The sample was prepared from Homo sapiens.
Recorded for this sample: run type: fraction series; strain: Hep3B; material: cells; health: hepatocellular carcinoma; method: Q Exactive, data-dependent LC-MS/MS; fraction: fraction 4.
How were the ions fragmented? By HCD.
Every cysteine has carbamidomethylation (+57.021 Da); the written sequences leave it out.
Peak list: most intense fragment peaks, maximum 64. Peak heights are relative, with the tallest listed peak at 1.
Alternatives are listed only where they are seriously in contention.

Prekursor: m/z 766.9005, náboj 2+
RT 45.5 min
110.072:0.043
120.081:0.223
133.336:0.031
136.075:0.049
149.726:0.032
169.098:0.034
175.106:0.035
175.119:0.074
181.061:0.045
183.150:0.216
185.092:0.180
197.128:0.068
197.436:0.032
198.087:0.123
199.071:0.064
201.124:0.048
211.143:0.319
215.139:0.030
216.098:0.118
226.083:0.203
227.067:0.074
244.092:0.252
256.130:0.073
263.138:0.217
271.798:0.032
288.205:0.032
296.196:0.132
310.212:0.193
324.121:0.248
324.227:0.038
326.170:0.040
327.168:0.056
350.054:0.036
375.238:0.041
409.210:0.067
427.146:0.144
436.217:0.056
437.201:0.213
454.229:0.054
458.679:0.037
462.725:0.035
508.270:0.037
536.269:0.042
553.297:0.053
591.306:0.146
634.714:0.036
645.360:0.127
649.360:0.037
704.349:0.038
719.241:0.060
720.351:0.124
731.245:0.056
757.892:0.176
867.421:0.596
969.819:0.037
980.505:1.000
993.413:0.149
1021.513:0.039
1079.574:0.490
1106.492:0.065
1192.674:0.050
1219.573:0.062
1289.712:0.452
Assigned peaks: y8 (980.505), y7 (867.421), y9 (1079.574), y11 (1289.712), PL internal (211.143), b2 (244.092), b3-NH3 (324.121), imm(F) (120.081), PL-CO internal (183.150), b4-NH3 (437.201), b2-H2O (226.083), PLV internal (310.212), parent-H2O(2+) (757.892), y5 (591.306), y11(2+) (645.360), y6 (720.351), a2 (216.098), y1 (175.119), b2-NH3 (227.067), b4-H2O (436.217), b4 (454.229), b5 (553.297), y10 (1192.674), SL internal (201.124), b5-NH3 (536.269), y3 (375.238), DPL internal (326.170), b6-NH3 (649.360), y2 (288.205)
Putative peptide: QDPLVLFESESLR (confident, 99%)
PTMs: none; Error: -1.2 ppm; Intensity explained: 72%; Bond coverage: 10 of 12; From protein: BLOC-2 complex member HPS5 (HPS5, Q9UPZ3); Protein positions: 625-637; Neutral mass: 1531.786 Da